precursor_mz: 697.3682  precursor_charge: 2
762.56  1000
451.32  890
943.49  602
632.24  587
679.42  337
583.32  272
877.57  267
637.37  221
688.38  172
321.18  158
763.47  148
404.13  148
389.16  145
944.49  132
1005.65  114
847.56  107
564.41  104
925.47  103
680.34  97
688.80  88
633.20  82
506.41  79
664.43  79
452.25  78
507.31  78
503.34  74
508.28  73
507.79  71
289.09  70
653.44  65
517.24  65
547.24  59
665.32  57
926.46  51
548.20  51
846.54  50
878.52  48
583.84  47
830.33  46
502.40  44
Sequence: DLC(cam)QDPTIK(tmtpro)
Probability: 0.99
Close rivals: none found
Calculated monoisotopic mass: 1392.7244 Da
Precursor mass error: -1.8 ppm
Backbone bonds with an ion: 6 of 8
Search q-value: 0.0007
Taxon: Homo sapiens
Fragment matches: 389.16 b3; 451.32 y1; 452.25 y1 13C; 503.34 y6^2; 517.24 b4; 564.41 y2; 583.32 y7^2; 632.24 b5; 633.20 b5 13C; 688.38 parent-H2O^2; 762.56 y4; 763.47 y4 13C; 830.33 b7; 877.57 y5; 878.52 y5 13C; 925.47 b8-H2O; 943.49 b8; 944.49 b8 13C; 1005.65 y6

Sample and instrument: Source species: Homo sapiens. The sample: strain: Ramos; material: cells; extract: streptavidin enrichment of probe-labelled proteins (protein-directed ABPP); method: TMT multiplex, MS3, Orbitrap; multiplexed conditions: DMSO or competitors FWG-1A, FWG-1B, FWG-2A, FWG-2B (50 µM, 3 h) followed by alkyne probes FWG-3A, FWG-3B, FWG-4A, FWG-4B (10 µM, 1 h); fraction: 03. The protease used was trypsin. The experiment used CID for fragmentation. The fragment scans are low resolution (about ±0.5 m/z).